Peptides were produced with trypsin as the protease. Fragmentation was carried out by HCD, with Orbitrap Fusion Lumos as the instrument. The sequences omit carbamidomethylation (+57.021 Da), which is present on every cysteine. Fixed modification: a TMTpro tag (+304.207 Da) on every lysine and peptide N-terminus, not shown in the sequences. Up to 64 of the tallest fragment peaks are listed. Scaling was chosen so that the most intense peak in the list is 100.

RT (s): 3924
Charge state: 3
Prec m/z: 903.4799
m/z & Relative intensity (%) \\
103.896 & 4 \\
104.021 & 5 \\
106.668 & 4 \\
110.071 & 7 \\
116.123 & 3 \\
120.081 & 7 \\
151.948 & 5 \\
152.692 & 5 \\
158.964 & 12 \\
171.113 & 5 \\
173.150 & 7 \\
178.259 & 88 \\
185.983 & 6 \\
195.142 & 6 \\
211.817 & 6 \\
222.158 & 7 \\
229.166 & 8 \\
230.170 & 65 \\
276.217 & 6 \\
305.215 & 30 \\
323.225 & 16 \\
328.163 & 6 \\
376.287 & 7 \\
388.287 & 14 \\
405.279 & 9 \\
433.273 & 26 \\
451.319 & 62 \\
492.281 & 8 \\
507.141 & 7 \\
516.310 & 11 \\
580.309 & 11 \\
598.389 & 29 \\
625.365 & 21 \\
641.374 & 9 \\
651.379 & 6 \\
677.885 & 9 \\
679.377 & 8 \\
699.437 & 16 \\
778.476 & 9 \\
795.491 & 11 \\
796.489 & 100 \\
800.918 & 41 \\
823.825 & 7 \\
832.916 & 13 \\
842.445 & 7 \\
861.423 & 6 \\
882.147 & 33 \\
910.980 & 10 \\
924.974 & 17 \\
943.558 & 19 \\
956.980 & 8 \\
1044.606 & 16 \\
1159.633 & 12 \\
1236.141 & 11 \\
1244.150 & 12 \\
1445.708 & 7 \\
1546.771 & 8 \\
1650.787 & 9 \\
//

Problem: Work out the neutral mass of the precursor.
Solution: Take the m/z, subtract 1.00728, multiply what remains by 3, and you get 2707.418 Da.

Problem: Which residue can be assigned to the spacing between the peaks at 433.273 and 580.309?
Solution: A difference of 147.036 is observed; it matches methionine (M) with oxidation, residue mass 147.035.

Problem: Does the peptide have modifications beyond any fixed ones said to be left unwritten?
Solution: Yes. Reportable: oxidation on M2.

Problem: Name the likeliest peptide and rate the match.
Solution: QM[Oxidation]YGKGEMDTFPTFK 0.95

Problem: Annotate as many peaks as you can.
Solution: {"451.319": "y1", "598.389": "y2", "699.437": "y3", "796.489": "y4", "943.558": "y5", "1044.606": "y6", "1159.633": "y7", "433.273": "b1", "580.309": "b2", "832.916": "b9(2+)", "956.980": "b11(2+)", "778.476": "y4-H2O", "516.310": "b2-CH4SO", "679.377": "b3-CH4SO", "405.279": "a1", "882.147": "precursor-CH4SO(3+)", "120.081": "imm(F)", "305.215": "tag ion"}